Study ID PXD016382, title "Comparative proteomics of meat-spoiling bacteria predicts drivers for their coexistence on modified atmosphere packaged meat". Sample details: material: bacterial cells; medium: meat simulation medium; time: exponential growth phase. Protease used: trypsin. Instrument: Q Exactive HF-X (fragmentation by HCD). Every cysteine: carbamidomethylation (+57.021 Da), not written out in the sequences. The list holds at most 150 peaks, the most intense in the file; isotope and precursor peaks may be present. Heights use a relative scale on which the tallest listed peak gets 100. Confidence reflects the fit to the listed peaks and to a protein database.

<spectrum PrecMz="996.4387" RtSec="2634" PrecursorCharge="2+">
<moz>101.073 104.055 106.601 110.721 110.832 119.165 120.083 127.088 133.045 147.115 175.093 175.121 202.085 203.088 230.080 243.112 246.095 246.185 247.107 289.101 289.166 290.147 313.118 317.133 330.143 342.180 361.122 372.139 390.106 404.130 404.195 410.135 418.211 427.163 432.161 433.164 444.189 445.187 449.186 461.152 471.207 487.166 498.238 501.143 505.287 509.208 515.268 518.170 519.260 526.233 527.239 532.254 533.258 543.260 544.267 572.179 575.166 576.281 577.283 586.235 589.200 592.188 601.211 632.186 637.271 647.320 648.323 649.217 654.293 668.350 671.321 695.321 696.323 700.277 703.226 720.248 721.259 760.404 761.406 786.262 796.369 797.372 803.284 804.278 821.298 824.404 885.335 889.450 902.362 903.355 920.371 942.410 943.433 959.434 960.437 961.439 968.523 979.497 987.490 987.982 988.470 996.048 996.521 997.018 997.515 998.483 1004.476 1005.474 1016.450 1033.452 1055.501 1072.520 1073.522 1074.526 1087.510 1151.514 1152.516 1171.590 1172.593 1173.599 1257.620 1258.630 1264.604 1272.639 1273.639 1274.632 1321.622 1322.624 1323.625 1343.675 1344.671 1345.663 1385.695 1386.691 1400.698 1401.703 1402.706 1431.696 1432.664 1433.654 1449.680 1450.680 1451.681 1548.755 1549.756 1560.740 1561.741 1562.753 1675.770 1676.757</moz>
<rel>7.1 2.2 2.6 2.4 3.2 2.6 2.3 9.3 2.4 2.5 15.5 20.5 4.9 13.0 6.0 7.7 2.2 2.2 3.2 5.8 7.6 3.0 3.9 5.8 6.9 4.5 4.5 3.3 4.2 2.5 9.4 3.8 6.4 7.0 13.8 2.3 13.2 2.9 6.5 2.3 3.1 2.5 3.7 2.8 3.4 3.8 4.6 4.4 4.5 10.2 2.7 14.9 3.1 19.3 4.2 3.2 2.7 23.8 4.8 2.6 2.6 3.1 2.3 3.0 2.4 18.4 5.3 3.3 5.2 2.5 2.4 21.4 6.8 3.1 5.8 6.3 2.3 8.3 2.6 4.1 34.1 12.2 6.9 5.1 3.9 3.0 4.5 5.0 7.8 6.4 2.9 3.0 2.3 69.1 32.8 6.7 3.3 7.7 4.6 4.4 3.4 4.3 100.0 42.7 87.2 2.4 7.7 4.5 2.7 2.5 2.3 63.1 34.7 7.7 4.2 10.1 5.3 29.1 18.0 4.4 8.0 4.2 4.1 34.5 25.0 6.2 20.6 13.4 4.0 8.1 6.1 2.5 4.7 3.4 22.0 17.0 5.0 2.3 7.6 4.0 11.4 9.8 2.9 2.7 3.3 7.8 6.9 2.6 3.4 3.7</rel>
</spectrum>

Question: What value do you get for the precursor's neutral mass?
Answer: The calculation (m/z − 1.00728) × 2 returns 1990.863 Da.

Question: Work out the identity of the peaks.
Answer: immonium Q = 101.073 | immonium M = 104.055 | immonium C(cam) = 133.045 | a(2) = 175.093 | y(1) = 175.121 | b(2) = 203.088 | internal ND = 230.080 | internal QN = 243.112 | internal MN = 246.095 | internal CGA = 289.101 | y(2) = 290.147 | b(3) = 317.133 | internal MND = 361.122 | internal DCGA = 404.130 | y(3) = 404.195 | b(4) = 432.161 | b(4) 13C = 433.164 | y(4) = 532.254 | y(4) 13C = 533.258 | b(5)-NH3 = 575.166 | b(5) = 592.188 | b(6)-NH3 = 632.186 | b(6) = 649.217 | y(5) = 695.321 | y(5) 13C = 696.323 | b(7)-NH3 = 703.226 | b(7) = 720.248 | y(6) = 796.369 | y(6) 13C = 797.372 | b(8)-H2O = 803.284 | b(8)-NH3 = 804.278 | b(8) = 821.298 | b(9)-H2O = 902.362 | b(9) = 920.371 | y(7)-NH3 = 942.410 | y(7) = 959.434 | y(7) 13C = 960.437 | y(7) 13C2 = 961.439 | b(10) = 1033.452 | y(8)-NH3 = 1055.501 | y(8) = 1072.520 | y(8) 13C = 1073.522 | y(8) 13C2 = 1074.526 | y(9) = 1171.590 | y(9) 13C = 1172.593 | y(9) 13C2 = 1173.599 | y(10) = 1272.639 | y(10) 13C = 1273.639 | y(10) 13C2 = 1274.632 | y(11) = 1343.675 | y(11) 13C = 1344.671 | y(11) 13C2 = 1345.663 | y(12) = 1400.698 | y(12) 13C = 1401.703 | y(12) 13C2 = 1402.706 | y(13) = 1560.740 | y(13) 13C = 1561.741 | y(13) 13C2 = 1562.753 | y(14) = 1675.770

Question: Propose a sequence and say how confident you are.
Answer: AMNDCGATVIYTYQNDR
ID confidence: very likely, 90%
Further peaks fit a co-eluting peptide: SNQNVQGLM(ox)DELAGTENR (2+), giving b(2) = 202.085 | y(2) = 289.166 | b(3) = 330.143 | y(3) = 418.211 | b(4) = 444.189 | y(4) = 519.260 | b(5) = 543.260 | y(5) = 576.281 | y(6) = 647.320 | b(6) = 671.321 | y(7) = 760.404 | y(8) = 889.450 | b(9) = 988.470 | y(9) = 1004.476 | y(10) = 1151.514 | y(11) = 1264.604 | y(12) = 1321.622 | y(13) = 1449.680 | y(14) = 1548.755